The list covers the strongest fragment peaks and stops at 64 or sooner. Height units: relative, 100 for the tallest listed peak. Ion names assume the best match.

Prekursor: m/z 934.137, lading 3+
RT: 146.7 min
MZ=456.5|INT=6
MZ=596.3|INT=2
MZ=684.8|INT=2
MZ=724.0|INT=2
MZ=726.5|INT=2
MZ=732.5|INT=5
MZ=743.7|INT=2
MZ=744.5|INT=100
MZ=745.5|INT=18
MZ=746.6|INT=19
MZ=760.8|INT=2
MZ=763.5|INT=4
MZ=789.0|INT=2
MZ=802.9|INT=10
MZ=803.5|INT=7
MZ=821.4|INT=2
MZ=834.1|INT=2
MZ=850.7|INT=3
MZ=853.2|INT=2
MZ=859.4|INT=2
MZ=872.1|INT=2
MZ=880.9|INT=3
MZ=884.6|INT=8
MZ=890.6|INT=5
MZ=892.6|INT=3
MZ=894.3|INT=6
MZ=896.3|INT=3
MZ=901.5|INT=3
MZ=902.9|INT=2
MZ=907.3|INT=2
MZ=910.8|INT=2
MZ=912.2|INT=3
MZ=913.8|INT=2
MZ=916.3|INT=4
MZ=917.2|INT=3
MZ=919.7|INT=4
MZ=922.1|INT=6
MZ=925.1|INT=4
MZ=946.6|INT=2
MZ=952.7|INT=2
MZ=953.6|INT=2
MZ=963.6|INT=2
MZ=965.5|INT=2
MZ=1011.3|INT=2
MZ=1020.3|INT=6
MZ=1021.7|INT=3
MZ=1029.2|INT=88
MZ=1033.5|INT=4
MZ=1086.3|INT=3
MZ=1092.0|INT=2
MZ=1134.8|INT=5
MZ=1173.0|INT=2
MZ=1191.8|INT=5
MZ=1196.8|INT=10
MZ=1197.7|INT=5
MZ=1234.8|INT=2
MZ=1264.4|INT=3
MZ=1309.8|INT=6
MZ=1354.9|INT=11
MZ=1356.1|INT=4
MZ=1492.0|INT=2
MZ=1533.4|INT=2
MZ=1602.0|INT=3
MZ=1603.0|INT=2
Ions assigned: y6 744.5 | y8 946.6 | y10 1196.8 | y11 1309.8 | y12^2 724.0 | y14^2 834.1 | y15^2 890.6 | b2 456.5 | b5 763.5 | b6 892.6 | b7 1021.7 | b8 1134.8 | b9 1191.8 | b10 1354.9 | b11 1492.0 | b11^2 746.6 | b12^2 802.9 | b13^2 884.6 | b16^2 1029.2 | b20^2 1264.4 | y6-H2O 726.5 | y6 13C 745.5 | y10 13C 1197.7 | b10 13C 1356.1
Peptide matches:
  (tmt)-PEPPLEELGYHIYSSDPPFEVR | very strong
Modifications: a TMT 6/10/11-plex tag on the N-terminus | Formula: C127[13C]4H191N28[15N]O39 | Theoretical neutral mass: 2799.3959 Da | Organism: Mus musculus | Peptide ends: one end was not made by the enzyme | Stretches of unproven order: P1-E2, P3-L5, S15-D16, P17-E20, V21-R22

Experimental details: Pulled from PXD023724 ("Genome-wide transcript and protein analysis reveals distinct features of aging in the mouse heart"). Organism of origin: Mus musculus. Sample details: strain: Diversity Outbred; material: heart; mixed in run: 10 mice of ages 6, 12 and 18 months, both sexes. Digestion protease: trypsin. Instrument used: Orbitrap Fusion. Fragmentation used: CID. Fragment tolerance: 0.5 m/z.